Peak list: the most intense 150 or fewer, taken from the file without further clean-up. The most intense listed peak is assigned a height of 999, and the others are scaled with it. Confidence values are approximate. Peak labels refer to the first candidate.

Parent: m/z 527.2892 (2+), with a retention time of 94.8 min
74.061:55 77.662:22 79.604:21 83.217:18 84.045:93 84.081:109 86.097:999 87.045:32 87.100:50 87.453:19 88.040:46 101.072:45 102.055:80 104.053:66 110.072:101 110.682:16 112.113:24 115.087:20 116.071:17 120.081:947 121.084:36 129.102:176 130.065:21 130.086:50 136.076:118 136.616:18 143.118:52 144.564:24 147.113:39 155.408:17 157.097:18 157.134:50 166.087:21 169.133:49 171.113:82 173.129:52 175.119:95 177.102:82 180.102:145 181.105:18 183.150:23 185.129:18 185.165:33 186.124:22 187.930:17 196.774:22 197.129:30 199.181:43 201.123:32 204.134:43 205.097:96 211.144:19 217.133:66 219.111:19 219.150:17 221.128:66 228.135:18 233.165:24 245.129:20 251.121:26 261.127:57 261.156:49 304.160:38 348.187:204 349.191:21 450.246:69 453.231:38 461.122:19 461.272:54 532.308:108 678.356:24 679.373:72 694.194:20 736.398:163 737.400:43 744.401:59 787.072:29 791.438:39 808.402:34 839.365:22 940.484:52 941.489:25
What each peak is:
- 147.113: y1
- 204.134: y2
- 261.156: y3
- 348.187: y4
- 461.272: y5
- 532.308: y6
- 679.373: y7
- 736.398: y8
- 940.484: y10
- 171.113: b2
- 129.102: y1-H2O
- 130.086: y1-NH3
- 186.124: y2-H2O
- 143.118: a2
- 157.134: internal AI-CO
- 173.129: internal IS-CO
- 177.102: internal GF-CO
- 185.129: internal AI
- 201.123: internal IS
- 205.097: internal GF
- 219.111: internal FA
- 84.081: imm K-NH3
- 86.097: imm L/I
- 120.081: imm F
- 87.100: imm L/I isotope
- 121.084: imm F isotope
- 349.191: y4 isotope
- 737.400: y8 isotope
- 941.489: y10 isotope
Best hit: LGFGFAISGGK (prob. 99%)
Modifications: none
Elemental formula: C50H76N12O13
Calculated monoisotopic mass: 1052.5655 Da
Mass error: -1.5 ppm
Bond coverage: 10 of 10
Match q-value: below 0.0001
Organism: Dicentrarchus labrax
Precursor neutral mass: 1052.564 Da
Order not shown by the fragments: none

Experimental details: Organism(s): Dicentrarchus labrax. Conditions of this sample: material: liver; time: 85 days of feeding. Protein digestion was performed with trypsin. The instrument was Q Exactive.